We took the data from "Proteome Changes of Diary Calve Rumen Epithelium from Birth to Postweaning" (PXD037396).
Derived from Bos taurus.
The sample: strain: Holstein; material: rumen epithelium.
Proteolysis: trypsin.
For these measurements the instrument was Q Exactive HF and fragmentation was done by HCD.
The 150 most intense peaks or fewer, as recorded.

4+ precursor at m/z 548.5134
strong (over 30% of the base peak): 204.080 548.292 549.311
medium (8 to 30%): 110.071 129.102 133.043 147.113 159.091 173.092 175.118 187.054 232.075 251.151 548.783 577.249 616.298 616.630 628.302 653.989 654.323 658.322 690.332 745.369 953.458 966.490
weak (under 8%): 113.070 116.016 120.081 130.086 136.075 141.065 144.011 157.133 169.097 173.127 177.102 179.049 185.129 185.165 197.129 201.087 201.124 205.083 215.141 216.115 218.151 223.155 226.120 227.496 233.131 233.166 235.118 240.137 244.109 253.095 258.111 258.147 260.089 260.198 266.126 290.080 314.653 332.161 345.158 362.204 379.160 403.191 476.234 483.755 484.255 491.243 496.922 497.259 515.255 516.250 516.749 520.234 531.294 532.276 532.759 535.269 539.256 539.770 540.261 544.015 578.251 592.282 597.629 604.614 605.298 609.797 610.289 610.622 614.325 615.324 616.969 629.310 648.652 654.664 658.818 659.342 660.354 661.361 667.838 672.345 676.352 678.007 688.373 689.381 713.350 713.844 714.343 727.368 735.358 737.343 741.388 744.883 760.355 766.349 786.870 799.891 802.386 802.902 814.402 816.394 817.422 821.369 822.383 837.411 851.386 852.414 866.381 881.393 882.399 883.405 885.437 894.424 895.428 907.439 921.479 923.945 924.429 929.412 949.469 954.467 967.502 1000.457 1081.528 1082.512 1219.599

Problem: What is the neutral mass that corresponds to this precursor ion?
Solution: That works out to 2190.024 Da: (m/z − 1.00728) × 4.

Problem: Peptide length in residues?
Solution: Residue count: 18.

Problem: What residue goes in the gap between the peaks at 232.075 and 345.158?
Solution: Measured gap 113.083 versus residue mass 113.084: a match to leucine or isoleucine (L/I).

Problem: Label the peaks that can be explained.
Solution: 147.113 = y1, 362.204 = y3, 491.243 = y4, 628.302 = y5, 314.653 = y5(2+), 741.388 = y6, 966.490 = y8, 483.755 = y8(2+), 676.352 = y11(2+), 744.883 = y12(2+), 496.922 = y12(3+), 802.386 = y13(2+), 535.269 = y13(3+), 895.428 = y14(2+), 923.945 = y15(2+), 616.298 = y15(3+), 653.989 = y16(3+), 232.075 = b2, 345.158 = b3, 129.102 = y1-H2O, 130.086 = y1-NH3, 258.147 = y2-NH3, 173.092 = y3-NH3(2+), 610.289 = y5-H2O, 852.414 = y7-NH3, 949.469 = y8-NH3, 667.838 = y11-NH3(2+), 133.043 = a1, 204.080 = a2, 544.015 = precursor-H2O(4+), 605.298 = int(PQLHE), 110.071 = H immonium, 159.091 = W immonium, 205.083 = a2 13C, 484.255 = y8(2+) 13C, 497.259 = y12(3+) 13C, 616.630 = y15(3+) 13C, 616.969 = y15(3+) 13C2, 629.310 = y5 13C, 654.323 = y16(3+) 13C, 967.502 = y8 13C

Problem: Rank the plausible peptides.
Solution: C(cam)ALGWDHQEKPQLHESQK (0.99)